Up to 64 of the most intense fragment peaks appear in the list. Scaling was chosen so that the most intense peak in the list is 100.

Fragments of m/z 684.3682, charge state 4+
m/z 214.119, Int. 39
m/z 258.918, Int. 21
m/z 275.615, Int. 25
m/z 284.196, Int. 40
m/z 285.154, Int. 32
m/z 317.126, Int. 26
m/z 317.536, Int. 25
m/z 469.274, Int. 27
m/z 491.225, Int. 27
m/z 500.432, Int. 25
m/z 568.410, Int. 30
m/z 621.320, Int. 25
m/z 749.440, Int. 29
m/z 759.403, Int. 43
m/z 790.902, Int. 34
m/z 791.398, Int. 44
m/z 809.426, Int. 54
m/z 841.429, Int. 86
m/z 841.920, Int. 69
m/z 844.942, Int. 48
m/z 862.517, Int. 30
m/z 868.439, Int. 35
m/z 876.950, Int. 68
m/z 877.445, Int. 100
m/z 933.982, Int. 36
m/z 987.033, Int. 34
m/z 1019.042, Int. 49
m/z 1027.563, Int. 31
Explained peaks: 1027.563 is y9, 790.902 is y15^2, 841.429 is y16^2 +T, 876.950 is y17^2 +A, 284.196 is b3 +AIV, 469.274 is b5 +NA, 749.440 is y7-CH4SO, 809.426 is y16-CH4SO^2, 844.942 is y17-CH4SO^2, 868.439 is y17-NH3^2, 285.154 is internal-VNA, 317.126 is internal-NAM, 791.398 is y15^2 isotope, 877.445 is y17^2 isotope
Proposed sequence: AIVNAMVGLLATGGSTNHTIHLVAM(+15.99)AR - 60%
Precursor neutral mass: 2733.444 Da

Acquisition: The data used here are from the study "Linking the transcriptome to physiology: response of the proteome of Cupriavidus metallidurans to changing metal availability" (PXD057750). The biological source of the sample is Cupriavidus metallidurans CH34. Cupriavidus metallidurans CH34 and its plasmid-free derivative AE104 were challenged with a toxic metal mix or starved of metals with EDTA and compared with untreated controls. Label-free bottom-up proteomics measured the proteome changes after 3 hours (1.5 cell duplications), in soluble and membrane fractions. The sample: medium: Tris-buffered mineral salt medium with sodium gluconate. The peptides come from proteins digested with trypsin. Recorded with HCD fragmentation (instrument: Orbitrap Exploris 480).